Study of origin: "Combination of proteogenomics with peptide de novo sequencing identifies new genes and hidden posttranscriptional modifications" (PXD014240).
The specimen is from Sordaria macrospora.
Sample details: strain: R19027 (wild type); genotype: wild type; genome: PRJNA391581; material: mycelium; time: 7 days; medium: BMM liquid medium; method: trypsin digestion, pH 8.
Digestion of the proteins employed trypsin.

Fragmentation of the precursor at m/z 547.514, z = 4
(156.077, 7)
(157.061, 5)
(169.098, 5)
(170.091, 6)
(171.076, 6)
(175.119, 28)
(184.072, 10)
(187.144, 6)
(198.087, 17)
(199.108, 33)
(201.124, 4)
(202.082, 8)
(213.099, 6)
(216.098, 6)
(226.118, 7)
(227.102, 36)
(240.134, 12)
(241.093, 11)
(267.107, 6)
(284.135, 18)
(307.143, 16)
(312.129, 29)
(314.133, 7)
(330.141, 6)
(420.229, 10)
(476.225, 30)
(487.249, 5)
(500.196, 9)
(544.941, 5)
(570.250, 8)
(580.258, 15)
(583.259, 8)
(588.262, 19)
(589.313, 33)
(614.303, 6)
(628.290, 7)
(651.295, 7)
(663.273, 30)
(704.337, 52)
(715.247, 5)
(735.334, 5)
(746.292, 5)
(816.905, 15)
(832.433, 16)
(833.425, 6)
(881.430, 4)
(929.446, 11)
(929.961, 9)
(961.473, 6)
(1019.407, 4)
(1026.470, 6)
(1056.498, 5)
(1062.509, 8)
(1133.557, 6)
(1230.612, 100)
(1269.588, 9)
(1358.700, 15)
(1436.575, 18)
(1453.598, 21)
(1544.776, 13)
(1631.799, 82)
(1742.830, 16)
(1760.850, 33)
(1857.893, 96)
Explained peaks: 1230.612: y10+, 1857.893: y16+, 1631.799: y14+, 704.337: y5+, 227.102: internal PE, 589.313: y4+, 1760.850: y15+, 199.108: internal PE-CO, 476.225: y3+, 312.129: b5-H2O+, 175.119: y1+, 198.087: internal SGA-H2O, 1742.830: y15-H2O+, 832.433: y6+, 1358.700: y11+, 1544.776: y13+, 241.093: b4-H2O+, 929.446: y16++, 184.072: b3-H2O+, 500.196: internal PESGE, 202.082: b3+, 1062.509: y8+, 226.118: internal GAP, 314.133: internal PES, 628.290: internal PESGEK, 961.473: y7+, 330.141: b5+, 1133.557: y9+, 216.098: internal SGA, 169.098: internal AP, 1056.498: y20-H2O++
Assignment: GGSGAPESGEKPATEKDIWDR, 0.99
Modified residues: none
Theoretical neutral mass: 2186.0240 Da
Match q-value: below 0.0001
Neutral mass: 2186.027 Da